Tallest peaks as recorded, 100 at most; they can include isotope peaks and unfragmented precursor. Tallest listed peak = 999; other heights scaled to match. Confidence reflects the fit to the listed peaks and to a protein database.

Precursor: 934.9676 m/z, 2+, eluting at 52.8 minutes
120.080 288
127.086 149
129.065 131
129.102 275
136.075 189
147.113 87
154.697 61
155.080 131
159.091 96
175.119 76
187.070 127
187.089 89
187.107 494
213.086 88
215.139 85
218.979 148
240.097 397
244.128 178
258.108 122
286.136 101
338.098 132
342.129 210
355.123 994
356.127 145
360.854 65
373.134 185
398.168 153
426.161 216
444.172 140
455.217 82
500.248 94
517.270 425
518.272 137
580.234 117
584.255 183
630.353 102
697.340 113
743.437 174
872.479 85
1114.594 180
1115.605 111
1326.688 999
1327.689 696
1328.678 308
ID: EQDAVPDEIEIIPTGSR
Assignment confidence: confident
Modifications: none
Molecular formula: C79H129N21O31
Monoisotopic mass: 1867.9163 Da
Explained intensity: 65%
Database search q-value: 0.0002
Precursor neutral mass: 1867.921 Da
Order not shown by the fragments: E1-Q2, P6-D7, E8-I9, P13-S16
Fragment ions: 175.119 y1, 187.070 int. DA, 213.086 int. PD, 240.097 b2-H2O, 258.108 b2, 286.136 int. DAV, 342.129 int. PDE, 355.123 b3-H2O, 356.127 b3-H2O isotope, 373.134 b3, 426.161 b4-H2O, 444.172 b4, 500.248 y5-NH3, 517.270 y5, 518.272 y5 isotope, 584.255 int. PDEIE, 630.353 y6, 697.340 int. PDEIEI, 743.437 y7, 872.479 y8, 1114.594 y10, 1115.605 y10 isotope, 1326.688 y12, 1327.689 y12 isotope

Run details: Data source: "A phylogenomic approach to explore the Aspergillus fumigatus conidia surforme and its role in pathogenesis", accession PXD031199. Sample details: material: conidial surface peptides (trypsin shaving); medium: potato dextrose agar. Peptides were produced with trypsin as the protease. Spectra from Q Exactive HF.